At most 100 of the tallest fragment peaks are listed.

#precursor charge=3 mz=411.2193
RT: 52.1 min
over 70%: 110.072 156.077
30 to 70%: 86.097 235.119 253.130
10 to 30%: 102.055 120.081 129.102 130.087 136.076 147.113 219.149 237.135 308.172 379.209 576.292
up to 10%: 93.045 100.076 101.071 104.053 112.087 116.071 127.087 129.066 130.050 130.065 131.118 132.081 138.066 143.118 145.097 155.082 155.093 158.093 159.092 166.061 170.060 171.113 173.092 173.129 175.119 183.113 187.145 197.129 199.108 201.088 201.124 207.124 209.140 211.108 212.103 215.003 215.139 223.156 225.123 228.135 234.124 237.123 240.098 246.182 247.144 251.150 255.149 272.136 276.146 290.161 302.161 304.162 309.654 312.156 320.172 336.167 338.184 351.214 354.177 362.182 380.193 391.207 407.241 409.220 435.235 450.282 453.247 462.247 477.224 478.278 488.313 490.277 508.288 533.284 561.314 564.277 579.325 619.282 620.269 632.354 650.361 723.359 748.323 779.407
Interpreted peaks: 156.077 [y1] | 253.130 [y2] | 354.177 [y3] | 453.247 [y4] | 129.066 [b2] | 379.209 [b4] | 478.278 [b5] | 579.325 [b6] | 650.361 [b7] | 779.407 [b8] | 138.066 [y1-H2O] | 235.119 [y2-H2O] | 336.167 [y3-H2O] | 435.235 [y4-H2O] | 564.277 [y5-H2O] | 561.314 [b6-H2O] | 632.354 [b7-H2O] | 101.071 [a2] | 351.214 [a4] | 450.282 [a5] | 143.118 [int GI-CO] | 145.097 [int TA-CO] | 155.082 [int TA-H2O] | 171.113 [int GI] | 173.092 [int TA] | 173.129 [int VT-CO] | 183.113 [int VT-H2O] | 199.108 [int TP] | 201.088 [int AE] | 201.124 [int VT] | 209.140 [int HV-CO] | 223.156 [int IH-CO] | 237.135 [int HV] | 251.150 [int IH] | 308.172 [int GIH] | 320.172 [int HVT-H2O] | 338.184 [int HVT] | 407.241 [int GIHV] | 409.220 [int HVTA] | 86.097 [imm L/I] | 102.055 [imm E] | 110.072 [imm H]
First choice: AGIHVTAEVTPH (99%)
Modifications: none
Formula: C54H86N16O17
Calculated mass: 1230.6357 Da
Error: +0.3 ppm
Share of listed intensity explained: 66%
Backbone bonds with an ion: 9 of 11
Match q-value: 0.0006
From protein: Dihydroorotase (pyrC, P65905)
Termini: one end was not made by the enzyme

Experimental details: Species of origin: Staphylococcus aureus. The sample: strain: SA191REV (sequence type 239); material: cells; medium: LB. Digestion protease: trypsin. The peptides were measured on Q Exactive HF.